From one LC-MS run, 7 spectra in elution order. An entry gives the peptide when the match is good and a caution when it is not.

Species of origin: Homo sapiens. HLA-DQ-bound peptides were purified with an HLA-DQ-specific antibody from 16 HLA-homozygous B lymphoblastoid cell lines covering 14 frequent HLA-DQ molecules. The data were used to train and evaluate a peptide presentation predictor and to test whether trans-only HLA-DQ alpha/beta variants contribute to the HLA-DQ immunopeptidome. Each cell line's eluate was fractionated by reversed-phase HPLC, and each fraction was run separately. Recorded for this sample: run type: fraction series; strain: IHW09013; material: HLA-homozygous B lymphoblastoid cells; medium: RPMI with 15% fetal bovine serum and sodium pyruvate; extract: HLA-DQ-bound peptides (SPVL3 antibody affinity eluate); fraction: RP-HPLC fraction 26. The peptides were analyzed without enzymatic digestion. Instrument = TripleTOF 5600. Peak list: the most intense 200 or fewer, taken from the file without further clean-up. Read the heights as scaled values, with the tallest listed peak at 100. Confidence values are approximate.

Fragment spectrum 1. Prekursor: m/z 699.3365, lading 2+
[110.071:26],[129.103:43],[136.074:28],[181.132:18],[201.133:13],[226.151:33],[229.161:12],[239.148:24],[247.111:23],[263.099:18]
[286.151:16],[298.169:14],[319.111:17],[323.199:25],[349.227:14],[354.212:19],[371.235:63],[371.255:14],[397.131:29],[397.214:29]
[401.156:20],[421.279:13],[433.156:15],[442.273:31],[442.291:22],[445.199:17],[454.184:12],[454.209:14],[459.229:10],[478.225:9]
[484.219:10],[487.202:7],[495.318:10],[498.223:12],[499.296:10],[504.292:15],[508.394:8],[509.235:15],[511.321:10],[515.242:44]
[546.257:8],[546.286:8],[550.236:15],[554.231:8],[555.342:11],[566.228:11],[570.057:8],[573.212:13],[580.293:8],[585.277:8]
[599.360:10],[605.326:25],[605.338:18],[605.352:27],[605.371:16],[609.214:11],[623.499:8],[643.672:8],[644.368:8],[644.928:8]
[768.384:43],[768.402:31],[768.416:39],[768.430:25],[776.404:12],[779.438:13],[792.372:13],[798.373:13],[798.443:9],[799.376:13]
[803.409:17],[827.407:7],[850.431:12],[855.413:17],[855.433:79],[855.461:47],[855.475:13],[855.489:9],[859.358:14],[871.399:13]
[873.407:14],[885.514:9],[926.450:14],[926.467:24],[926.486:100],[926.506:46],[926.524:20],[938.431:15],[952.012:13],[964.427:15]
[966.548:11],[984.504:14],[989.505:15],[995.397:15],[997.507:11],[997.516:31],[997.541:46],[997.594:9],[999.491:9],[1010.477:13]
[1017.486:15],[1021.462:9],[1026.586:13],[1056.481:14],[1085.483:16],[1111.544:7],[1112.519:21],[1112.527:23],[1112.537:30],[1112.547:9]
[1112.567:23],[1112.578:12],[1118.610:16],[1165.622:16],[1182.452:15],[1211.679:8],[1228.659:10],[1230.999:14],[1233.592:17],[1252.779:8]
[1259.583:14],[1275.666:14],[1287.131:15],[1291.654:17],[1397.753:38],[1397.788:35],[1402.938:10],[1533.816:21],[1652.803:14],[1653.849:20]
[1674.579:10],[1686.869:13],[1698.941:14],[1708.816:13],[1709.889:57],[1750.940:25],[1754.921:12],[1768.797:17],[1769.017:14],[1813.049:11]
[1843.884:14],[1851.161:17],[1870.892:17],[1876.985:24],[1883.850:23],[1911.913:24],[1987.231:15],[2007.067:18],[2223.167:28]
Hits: no confident match

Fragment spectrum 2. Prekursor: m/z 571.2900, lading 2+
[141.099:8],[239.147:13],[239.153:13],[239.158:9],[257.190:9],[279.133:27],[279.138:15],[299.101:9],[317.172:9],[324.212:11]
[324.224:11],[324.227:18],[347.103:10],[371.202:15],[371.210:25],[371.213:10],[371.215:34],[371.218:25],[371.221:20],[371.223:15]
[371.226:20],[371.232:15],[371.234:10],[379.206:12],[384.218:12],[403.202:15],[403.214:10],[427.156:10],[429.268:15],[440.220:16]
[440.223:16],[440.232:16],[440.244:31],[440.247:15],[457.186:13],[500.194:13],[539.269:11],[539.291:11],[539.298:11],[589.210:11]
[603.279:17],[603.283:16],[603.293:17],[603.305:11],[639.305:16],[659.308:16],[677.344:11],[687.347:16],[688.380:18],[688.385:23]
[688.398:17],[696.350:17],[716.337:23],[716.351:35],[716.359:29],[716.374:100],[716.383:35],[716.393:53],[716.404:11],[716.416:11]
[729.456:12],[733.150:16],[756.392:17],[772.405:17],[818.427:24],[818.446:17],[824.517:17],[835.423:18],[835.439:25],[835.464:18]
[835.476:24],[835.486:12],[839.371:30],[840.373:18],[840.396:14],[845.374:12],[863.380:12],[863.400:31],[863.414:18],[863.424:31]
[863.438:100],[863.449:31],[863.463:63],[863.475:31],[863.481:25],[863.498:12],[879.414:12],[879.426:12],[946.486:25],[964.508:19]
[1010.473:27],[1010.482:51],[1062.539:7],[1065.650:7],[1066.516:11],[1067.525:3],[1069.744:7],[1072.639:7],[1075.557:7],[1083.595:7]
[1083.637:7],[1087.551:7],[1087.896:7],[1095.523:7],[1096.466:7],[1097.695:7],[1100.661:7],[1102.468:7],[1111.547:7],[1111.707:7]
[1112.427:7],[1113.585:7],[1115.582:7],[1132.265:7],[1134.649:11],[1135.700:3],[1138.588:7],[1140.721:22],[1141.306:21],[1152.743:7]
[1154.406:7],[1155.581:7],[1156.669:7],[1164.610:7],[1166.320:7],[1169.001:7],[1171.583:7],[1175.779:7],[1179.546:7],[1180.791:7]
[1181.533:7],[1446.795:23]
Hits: unidentified

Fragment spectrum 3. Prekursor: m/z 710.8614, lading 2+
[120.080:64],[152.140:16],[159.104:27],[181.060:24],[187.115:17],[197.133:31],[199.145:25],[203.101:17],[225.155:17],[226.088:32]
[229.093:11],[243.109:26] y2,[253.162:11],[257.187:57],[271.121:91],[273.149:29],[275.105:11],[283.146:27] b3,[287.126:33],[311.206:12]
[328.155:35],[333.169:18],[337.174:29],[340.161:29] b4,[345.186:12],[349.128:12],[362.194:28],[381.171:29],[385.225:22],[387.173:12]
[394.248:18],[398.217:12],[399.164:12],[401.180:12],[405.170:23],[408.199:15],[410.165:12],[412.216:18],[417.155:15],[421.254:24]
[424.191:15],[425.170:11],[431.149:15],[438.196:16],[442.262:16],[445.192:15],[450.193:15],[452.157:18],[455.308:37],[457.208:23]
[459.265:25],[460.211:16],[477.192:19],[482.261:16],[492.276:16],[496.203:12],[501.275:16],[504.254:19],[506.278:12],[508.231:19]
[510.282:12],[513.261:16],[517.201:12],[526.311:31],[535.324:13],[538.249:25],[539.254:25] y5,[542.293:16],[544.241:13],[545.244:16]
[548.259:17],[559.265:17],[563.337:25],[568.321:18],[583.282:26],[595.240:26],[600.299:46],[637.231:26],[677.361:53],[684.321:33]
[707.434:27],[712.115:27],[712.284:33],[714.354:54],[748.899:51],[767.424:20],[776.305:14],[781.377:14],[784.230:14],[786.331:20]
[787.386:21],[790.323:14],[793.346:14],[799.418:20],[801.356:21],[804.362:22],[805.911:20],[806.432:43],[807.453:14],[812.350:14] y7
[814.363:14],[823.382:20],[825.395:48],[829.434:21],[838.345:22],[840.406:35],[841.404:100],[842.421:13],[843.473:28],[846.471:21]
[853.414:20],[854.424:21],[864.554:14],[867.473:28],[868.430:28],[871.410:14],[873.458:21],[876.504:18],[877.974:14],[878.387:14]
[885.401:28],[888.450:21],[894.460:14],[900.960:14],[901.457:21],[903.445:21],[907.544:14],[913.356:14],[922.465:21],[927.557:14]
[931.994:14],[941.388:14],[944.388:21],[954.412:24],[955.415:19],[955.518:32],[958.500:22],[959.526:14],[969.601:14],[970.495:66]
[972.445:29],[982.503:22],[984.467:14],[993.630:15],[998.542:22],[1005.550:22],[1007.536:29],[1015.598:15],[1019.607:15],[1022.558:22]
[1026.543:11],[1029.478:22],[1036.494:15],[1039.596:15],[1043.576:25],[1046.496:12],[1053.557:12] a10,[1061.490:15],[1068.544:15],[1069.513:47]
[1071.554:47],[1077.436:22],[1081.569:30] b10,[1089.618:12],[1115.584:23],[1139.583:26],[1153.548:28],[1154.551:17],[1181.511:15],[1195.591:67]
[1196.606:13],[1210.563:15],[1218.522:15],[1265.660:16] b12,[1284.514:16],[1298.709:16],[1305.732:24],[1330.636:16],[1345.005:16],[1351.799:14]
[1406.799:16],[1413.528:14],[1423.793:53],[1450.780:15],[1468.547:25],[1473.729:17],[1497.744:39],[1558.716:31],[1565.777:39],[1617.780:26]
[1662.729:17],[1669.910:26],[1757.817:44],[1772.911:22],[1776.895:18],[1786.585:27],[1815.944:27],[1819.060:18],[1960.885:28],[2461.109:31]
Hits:
- GPQGRLSWQAPSH (prob. 60%)
- AGPGGPESPDAGPKAL (prob. 10%)
More than one sequence is compatible with the scan.

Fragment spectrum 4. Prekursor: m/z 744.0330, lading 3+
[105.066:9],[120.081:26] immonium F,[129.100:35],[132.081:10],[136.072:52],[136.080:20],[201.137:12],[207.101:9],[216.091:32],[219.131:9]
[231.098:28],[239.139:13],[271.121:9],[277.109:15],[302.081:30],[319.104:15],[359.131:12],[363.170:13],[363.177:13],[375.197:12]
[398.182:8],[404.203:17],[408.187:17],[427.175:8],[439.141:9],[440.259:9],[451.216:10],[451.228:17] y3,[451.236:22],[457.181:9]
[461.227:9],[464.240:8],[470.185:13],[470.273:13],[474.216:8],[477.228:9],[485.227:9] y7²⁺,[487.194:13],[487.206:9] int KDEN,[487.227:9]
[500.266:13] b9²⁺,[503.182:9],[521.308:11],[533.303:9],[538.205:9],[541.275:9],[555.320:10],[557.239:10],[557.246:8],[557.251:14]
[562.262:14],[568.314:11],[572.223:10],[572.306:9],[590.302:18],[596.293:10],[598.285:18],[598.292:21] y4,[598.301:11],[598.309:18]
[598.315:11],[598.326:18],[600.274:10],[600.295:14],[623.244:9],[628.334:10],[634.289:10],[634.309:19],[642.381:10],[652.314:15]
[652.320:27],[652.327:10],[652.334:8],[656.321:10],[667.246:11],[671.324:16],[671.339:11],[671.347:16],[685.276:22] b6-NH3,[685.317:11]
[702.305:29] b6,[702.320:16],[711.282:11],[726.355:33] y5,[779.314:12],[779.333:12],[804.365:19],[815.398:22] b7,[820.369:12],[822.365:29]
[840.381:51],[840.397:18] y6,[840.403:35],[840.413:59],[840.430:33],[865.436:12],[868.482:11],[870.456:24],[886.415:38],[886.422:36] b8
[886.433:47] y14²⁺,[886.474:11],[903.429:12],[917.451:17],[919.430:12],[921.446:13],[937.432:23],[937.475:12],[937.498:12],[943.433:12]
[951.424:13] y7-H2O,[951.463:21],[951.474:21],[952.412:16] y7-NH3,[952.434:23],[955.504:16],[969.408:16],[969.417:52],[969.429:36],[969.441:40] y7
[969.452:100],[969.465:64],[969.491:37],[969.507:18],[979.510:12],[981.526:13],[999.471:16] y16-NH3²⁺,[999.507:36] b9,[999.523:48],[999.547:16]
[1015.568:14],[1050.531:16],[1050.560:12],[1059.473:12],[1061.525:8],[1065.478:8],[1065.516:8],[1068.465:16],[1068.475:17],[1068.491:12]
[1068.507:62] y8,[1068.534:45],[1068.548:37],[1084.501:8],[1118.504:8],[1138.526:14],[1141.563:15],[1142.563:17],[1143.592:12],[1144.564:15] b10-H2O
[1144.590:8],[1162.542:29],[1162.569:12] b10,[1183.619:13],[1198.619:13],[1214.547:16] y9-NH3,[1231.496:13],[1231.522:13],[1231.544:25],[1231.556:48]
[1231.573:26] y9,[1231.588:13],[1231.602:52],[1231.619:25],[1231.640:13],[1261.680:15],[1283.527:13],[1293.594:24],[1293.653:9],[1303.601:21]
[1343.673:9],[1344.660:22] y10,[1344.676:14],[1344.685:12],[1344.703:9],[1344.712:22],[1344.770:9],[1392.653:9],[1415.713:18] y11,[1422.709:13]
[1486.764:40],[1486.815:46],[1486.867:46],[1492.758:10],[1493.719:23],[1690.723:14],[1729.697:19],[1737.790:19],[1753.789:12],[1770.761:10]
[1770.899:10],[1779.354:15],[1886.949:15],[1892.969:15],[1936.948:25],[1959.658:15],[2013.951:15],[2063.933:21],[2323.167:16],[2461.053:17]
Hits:
- SQKDENLALYVENQFREF (prob. 99%)
Modified residues: none; Mass error: +3.1 ppm; Bond coverage: 11 of 17

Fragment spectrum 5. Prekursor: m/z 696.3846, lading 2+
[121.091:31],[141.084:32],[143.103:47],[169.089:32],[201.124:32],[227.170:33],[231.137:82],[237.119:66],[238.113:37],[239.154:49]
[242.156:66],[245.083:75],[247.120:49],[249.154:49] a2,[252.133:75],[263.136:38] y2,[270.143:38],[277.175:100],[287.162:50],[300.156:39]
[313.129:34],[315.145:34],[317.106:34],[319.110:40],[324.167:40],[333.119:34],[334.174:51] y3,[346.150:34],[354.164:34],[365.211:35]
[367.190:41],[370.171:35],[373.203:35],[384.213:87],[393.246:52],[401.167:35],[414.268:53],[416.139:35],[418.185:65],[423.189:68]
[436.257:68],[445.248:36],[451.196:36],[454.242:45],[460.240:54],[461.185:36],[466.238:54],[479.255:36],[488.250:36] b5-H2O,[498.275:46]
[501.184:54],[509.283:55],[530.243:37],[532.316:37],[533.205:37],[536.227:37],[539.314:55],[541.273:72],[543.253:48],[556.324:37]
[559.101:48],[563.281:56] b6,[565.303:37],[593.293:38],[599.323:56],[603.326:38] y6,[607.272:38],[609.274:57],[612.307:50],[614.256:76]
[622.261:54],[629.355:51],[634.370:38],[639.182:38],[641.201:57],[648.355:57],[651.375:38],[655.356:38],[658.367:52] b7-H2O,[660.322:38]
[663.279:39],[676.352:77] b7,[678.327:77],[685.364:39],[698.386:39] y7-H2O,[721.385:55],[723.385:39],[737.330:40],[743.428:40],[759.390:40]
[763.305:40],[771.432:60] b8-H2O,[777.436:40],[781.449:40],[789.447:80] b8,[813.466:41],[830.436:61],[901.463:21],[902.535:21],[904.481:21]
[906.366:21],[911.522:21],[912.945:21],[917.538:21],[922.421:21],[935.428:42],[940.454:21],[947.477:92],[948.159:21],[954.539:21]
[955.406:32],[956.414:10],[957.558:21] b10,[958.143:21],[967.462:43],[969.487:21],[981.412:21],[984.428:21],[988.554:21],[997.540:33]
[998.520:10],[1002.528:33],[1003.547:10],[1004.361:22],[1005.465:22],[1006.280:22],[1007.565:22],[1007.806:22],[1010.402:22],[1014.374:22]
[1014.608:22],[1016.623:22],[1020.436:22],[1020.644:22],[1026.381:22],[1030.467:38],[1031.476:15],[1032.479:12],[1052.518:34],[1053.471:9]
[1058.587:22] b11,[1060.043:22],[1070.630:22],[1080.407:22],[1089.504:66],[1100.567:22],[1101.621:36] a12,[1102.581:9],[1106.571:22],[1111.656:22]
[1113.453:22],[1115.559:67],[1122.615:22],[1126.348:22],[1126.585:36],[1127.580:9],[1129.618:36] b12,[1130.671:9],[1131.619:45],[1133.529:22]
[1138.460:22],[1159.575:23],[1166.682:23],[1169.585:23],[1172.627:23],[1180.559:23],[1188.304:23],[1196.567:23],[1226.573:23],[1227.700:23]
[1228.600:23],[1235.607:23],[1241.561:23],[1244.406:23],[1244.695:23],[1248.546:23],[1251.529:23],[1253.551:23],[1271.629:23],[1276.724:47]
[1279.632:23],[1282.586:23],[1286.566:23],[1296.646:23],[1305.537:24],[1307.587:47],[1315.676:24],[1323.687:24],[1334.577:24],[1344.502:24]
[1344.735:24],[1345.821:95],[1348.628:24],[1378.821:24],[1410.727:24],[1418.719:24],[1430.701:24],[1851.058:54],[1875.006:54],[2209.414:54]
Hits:
- YLAASGLLPATAFP (prob. 90%)
Modified residues: none; Mass error: +3.6 ppm; Bond coverage: 6 of 13

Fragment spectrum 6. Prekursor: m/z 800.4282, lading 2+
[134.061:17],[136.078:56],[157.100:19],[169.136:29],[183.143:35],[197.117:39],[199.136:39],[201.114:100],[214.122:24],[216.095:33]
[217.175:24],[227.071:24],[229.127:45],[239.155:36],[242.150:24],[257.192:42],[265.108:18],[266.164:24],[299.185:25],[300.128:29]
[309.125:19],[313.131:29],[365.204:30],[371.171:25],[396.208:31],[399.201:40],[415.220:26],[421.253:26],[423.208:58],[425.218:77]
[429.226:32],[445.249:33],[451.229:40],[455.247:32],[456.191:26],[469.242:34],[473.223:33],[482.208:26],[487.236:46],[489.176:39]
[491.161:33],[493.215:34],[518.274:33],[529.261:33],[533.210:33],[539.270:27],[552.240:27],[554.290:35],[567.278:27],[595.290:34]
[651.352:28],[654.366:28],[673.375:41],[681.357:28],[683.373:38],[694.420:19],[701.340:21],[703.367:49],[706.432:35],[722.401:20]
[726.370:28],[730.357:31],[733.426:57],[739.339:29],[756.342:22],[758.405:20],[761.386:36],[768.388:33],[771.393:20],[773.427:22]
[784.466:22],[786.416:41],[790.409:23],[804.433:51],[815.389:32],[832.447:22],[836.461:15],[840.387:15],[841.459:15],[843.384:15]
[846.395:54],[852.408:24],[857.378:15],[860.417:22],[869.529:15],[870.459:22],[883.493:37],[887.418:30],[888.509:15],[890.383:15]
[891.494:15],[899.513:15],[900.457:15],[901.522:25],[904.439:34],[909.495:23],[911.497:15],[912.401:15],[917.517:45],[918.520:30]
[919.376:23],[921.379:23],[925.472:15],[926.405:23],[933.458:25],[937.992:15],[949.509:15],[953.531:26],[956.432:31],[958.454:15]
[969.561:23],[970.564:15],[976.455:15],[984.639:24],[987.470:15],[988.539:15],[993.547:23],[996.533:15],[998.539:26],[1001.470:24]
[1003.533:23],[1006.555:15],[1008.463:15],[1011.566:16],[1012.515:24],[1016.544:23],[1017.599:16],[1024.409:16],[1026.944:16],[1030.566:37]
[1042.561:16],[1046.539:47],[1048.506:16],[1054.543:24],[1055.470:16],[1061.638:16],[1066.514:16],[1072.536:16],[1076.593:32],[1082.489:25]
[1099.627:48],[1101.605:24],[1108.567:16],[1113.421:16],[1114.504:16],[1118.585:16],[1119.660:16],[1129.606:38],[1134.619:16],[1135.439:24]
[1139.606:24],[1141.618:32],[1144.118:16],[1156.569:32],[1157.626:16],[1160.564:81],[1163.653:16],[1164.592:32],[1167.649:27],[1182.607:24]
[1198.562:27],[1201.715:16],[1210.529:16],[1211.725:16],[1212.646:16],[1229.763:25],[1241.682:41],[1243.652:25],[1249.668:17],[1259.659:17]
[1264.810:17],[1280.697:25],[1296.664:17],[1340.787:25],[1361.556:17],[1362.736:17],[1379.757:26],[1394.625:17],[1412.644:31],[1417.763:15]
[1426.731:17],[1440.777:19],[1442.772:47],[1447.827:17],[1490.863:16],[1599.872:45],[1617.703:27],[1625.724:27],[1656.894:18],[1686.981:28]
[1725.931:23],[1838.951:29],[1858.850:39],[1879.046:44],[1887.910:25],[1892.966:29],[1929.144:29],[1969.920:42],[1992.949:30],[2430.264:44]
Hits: no confident match

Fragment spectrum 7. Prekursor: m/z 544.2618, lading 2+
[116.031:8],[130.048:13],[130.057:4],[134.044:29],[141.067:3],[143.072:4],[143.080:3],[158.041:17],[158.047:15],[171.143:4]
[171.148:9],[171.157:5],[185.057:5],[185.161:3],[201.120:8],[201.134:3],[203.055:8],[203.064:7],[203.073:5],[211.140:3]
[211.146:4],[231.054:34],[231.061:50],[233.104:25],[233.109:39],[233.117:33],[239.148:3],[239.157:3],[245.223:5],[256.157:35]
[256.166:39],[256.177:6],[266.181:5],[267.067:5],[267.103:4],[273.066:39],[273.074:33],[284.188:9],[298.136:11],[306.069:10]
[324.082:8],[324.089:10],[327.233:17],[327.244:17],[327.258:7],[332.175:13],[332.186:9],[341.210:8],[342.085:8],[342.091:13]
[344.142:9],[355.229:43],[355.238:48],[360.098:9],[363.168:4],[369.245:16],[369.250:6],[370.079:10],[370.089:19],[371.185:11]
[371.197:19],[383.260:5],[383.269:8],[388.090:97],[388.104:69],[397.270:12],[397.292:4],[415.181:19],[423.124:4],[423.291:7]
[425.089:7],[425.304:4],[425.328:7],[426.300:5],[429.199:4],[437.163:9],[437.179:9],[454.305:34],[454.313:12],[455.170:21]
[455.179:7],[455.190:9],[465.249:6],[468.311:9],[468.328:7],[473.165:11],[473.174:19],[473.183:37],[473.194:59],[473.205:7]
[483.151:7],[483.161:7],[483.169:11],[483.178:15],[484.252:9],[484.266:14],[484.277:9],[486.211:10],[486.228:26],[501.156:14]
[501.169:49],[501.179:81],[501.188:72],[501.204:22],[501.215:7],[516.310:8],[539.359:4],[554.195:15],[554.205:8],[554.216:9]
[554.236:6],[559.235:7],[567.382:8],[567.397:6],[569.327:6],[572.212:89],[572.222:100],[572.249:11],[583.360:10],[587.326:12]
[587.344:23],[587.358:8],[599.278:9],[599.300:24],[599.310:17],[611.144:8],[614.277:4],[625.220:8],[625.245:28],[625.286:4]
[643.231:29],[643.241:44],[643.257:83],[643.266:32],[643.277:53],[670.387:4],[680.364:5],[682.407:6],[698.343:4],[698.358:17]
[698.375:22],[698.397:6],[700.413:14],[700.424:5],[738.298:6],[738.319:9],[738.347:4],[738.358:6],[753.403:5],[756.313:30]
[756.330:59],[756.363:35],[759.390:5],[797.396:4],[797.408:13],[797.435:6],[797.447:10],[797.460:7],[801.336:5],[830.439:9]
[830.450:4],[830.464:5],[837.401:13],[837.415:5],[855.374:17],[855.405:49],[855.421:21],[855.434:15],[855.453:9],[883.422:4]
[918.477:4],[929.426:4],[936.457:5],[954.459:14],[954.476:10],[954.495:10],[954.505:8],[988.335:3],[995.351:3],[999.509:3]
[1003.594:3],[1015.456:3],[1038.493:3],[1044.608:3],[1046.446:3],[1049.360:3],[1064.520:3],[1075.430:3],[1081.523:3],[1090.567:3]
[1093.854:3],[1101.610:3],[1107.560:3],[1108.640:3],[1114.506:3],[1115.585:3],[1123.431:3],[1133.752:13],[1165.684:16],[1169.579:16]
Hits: no reliable match